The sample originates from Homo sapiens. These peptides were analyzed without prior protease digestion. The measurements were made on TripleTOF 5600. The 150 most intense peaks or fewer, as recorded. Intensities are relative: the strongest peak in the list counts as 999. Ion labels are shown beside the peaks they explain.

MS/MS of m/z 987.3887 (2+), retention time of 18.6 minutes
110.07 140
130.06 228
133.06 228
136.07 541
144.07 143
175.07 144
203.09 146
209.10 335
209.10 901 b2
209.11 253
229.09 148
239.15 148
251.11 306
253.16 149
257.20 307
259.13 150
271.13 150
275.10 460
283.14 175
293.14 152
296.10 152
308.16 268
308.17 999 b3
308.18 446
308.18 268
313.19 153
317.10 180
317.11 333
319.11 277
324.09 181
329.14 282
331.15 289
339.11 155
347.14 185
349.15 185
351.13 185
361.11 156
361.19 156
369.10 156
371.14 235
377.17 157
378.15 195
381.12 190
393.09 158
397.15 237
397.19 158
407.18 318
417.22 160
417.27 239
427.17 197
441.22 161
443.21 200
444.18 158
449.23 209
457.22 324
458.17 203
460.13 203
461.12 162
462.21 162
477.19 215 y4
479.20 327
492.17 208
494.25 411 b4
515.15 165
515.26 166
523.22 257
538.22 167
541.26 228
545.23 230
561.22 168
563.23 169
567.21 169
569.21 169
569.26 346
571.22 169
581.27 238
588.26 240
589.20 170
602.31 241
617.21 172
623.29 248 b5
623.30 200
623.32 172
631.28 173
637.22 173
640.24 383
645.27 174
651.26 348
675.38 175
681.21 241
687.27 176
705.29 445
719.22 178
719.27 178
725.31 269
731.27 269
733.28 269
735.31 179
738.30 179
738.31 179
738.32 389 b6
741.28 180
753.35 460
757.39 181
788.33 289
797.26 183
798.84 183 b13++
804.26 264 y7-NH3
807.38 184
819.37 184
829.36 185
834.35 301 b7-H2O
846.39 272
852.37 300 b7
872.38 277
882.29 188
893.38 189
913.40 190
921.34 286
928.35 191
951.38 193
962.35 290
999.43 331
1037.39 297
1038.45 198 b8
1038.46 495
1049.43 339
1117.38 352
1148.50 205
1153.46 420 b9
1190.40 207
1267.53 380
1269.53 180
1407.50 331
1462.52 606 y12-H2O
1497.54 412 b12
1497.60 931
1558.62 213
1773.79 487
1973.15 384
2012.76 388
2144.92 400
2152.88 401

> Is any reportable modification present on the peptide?
No, none.

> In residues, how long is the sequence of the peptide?
16 residues in total.

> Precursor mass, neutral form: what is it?
In daltons, 1972.763, from (m/z − 1.00728) × 2.

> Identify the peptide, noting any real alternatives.
1. AHVWEDNWDDDNVEDD, very strong, 99%

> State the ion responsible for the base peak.
Assignment for m/z 308.17: b3, i.e. the first 3 residues (AHV), charge 1+.

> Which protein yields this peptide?
26S proteasome complex subunit SEM1 (SEM1, P60896), residues 36 to 51.